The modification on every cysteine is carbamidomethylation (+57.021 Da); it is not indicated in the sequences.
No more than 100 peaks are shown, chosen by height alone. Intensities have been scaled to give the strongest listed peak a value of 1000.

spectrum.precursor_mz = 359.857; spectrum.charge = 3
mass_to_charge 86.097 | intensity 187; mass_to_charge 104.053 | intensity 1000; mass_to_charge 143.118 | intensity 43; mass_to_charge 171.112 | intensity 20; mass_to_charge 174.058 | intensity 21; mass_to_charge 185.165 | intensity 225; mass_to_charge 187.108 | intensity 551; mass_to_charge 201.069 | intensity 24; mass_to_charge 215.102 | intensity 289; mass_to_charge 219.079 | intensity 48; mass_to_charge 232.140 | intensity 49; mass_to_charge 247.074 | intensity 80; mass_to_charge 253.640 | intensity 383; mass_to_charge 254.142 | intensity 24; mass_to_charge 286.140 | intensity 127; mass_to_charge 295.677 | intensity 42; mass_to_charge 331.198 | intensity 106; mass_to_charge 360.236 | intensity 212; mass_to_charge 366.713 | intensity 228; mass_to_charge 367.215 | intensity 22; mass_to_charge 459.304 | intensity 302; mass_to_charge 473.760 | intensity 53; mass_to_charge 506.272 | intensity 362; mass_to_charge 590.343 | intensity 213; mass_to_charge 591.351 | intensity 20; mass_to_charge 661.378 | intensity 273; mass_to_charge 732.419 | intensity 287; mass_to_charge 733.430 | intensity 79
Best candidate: MDVAAMVGRK
Posterior probability: 0.99
Elemental formula: C44H80N14O13S2
Theoretical neutral mass: 1076.5471 Da
Explained intensity: 70%
Bond coverage: 6 of 9
Observed mass: 1076.549 Da
Order not shown by the fragments: V7-K10
Fragment annotation: 104.05 [imm M]; 143.12 [internal-VA-28]; 171.11 [internal-VA]; 187.11 [internal-DV-28]; 215.10 [internal-DV]; 219.08 [a2]; 247.07 [b2]; 286.14 [internal-DVA]; 295.68 [y5^2]; 331.20 [y6^2]; 366.71 [y7^2]; 367.22 [y7^2 isotope]; 459.30 [y4]; 473.76 [y9^2]; 590.34 [y5]; 591.35 [y5 isotope]; 661.38 [y6]; 732.42 [y7]

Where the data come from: The sample derives from Pseudomonas putida KT2440. Sample details: strain: PaW85 (KT2440 isogenic); material: whole cells; genotype: wild type; medium: M9 glucose + casamino acids; time: mid-log phase. The digestion used trypsin. MS instrument: LTQ Orbitrap XL.